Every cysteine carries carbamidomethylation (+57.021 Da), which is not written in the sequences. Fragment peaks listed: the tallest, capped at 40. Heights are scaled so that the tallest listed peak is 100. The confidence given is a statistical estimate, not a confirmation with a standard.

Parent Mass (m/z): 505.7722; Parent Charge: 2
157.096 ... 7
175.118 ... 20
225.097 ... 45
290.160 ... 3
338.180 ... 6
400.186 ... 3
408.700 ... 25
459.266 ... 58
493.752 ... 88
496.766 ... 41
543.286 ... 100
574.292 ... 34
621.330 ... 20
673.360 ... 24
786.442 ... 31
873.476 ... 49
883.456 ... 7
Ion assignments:
175.118: y1
225.097: b2
338.180: b3
459.266: y4
496.766: parent-18^2
574.292: y5
673.360: y6
786.442: y7
873.476: y8
Ranking:
1) HSLVDGINR (almost certain, 99%)
Mods: none; Matched intensity: 55%; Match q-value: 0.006; Observed mass: 1009.530 Da

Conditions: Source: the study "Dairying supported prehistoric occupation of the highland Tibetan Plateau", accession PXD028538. Calculus demineralized in EDTA, SP3 protocol (GuHCl, TCEP, CAA, magnetic beads), trypsin digestion, C18 StageTip desalting; nanoACQUITY C18 HSS T3 nanoLC, Q Exactive DDA top-12 HCD, positive mode. The sample: extract: SP3 protein extraction, tryptic peptides. Protease for the digest: trypsin. Analysis was carried out on Q Exactive.